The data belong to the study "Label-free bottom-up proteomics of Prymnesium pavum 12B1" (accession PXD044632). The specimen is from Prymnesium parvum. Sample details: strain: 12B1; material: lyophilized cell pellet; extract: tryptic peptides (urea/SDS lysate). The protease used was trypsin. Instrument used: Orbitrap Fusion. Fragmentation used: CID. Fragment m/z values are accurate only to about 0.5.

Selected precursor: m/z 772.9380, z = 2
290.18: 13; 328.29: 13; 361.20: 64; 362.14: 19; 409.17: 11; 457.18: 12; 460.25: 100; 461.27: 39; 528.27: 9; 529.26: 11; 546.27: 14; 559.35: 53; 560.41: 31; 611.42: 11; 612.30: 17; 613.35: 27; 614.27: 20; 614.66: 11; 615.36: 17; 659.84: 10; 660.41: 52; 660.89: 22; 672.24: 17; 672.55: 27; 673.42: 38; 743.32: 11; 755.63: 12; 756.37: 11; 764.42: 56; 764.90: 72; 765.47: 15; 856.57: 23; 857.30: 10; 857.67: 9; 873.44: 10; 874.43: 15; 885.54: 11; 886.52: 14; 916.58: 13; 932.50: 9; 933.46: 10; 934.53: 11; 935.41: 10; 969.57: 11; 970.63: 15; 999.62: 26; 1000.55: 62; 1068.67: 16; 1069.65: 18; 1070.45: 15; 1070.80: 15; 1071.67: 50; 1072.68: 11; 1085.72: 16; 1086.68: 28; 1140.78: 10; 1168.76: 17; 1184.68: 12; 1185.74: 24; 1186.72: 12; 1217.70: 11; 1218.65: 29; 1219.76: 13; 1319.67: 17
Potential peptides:
#1 LLTFANNVLVVADR | 99%
Calculated monoisotopic mass: 1543.8722 Da
Intensity explained: 49%
Organism: Prymnesium parvum
Observed mass: 1543.861 Da
Order taken from the database: F4-A5, N7-V8, D13-R14
Fragment ions: 290.18 is y2+, 361.20 is y3+, 460.25 is y4+, 559.35 is y5+, 672.55 is y6+, 885.54 is y8+, 999.62 is y9+, 1217.70 is y11+, 659.84 is y12++, 328.29 is b3+, 546.27 is b5+, 660.41 is b6+, 873.44 is b8+, 1085.72 is b10+, 1184.68 is b11+, 528.27 is b5-H2O+, 756.37 is b7-H2O+, 856.57 is b8-NH3+, 969.57 is b9-NH3+, 1068.67 is b10-NH3+, 764.42 is p-H2O++, 764.90 is p-NH3++, 362.14 is y3+ iso1, 461.27 is y4+ iso1